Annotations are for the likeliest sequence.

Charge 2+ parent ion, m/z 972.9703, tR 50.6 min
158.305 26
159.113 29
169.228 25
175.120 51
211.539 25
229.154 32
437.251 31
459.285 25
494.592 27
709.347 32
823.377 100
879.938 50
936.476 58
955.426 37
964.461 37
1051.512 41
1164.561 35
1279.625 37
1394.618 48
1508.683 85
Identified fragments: 175.120 y1 +R, 709.347 y5, 936.476 y7 +NI, 1051.512 y8 +D, 1279.625 y10 +DL, 1508.683 y12 +ND, 823.377 y13(2+) +H, 437.251 b4, 159.113 a2, 964.461 precursor-17(2+)
ID: SVLHNDDLDNINC(cam)LFR, probability 0.99
Mods: carbamidomethylation on C13
Molecular formula: C82H129N25O28S
Intensity explained: 60%
Neutral mass: 1943.926 Da

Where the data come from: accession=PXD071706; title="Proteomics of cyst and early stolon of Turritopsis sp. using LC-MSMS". Cysts and early stolons lysed, reduced/alkylated, proteolytically digested and cleaned up; label-free LC-MS/MS on an Orbitrap instrument; data processed in Proteome Discoverer. Recorded for this sample: organism: Turritopsis sp; material: cyst; treatment: mechanical injury. The digestion used trypsin. Instrument = LTQ Orbitrap; fragmentation = HCD.